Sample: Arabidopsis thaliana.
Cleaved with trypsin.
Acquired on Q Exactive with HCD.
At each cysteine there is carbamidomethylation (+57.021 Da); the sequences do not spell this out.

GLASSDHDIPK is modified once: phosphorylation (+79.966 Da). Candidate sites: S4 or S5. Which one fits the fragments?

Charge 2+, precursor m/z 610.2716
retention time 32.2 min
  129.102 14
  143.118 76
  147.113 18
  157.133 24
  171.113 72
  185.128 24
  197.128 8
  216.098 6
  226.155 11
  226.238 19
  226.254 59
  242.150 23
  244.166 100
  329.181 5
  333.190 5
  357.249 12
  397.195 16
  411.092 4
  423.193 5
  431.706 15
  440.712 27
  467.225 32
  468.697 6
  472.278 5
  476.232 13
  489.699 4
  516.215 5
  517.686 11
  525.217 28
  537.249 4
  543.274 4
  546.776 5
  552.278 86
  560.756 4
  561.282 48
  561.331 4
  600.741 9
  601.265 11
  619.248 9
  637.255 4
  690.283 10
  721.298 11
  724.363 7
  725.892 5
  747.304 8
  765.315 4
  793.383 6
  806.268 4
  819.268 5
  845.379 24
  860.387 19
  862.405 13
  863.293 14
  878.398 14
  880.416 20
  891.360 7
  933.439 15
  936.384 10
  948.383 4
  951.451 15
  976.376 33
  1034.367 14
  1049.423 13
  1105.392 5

S5 fits b4 at 329.181 and y7 at 891.360; the alternative, S4, fails to. The site is S5: GLASS(ph)DHDIPK.

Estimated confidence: almost certain, 99%
Marked peaks: y1-H2O (129.102) | a2 (143.118) | y1 (147.113) | int LA-CO (157.133) | b2 (171.113) | int LA (185.128) | y2-H2O (226.155) | b3 (242.150) | y2 (244.166) | b4 (329.181) | y3 (357.249) | y7-H3PO4++ (397.195) | y8-H3PO4++ (440.712) | y4 (472.278) | y9-H3PO4++ (476.232) | y8++ (489.699) | y9-H2O++ (516.215) | y9++ (525.217) | precursor-H3PO4++ (561.282) | precursor-H2O++ (601.265) | y6 (724.363) | b8-H3PO4 (765.315) | y7-H3PO4 (793.383) | b8 (863.293) | b9-H3PO4 (878.398) | y8-H3PO4 (880.416) | y7 (891.360) | a9 (948.383) | y9-H3PO4 (951.451) | b9 (976.376) | y9 (1049.423)